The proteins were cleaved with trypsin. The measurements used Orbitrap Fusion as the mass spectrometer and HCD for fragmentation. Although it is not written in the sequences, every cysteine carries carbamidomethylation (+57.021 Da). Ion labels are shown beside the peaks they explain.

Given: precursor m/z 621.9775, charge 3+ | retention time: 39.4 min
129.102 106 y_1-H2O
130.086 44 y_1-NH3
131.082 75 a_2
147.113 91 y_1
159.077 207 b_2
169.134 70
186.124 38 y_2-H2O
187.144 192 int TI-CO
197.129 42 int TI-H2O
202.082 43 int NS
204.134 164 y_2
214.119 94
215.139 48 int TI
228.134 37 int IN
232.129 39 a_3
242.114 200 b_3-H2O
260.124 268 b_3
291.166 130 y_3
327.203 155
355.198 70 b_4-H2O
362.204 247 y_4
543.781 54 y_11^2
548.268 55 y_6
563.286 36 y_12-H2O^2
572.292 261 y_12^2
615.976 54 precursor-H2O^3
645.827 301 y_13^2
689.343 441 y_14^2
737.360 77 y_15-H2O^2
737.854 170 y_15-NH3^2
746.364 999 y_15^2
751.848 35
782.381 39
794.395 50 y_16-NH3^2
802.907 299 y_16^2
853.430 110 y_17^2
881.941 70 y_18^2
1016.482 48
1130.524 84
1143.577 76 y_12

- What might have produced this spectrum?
  TGTINSFGGPIRDADASGK
Probability: 0.99

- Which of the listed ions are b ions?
  b2 and b3.

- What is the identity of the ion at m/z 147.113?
  That peak, m/z 147.113, is y_1: the last residue (K), charge 1+.

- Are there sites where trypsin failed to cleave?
  1, after R12.

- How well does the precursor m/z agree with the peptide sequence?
  The theoretical value, m/z 621.9780, yields a relative error of -0.8 ppm.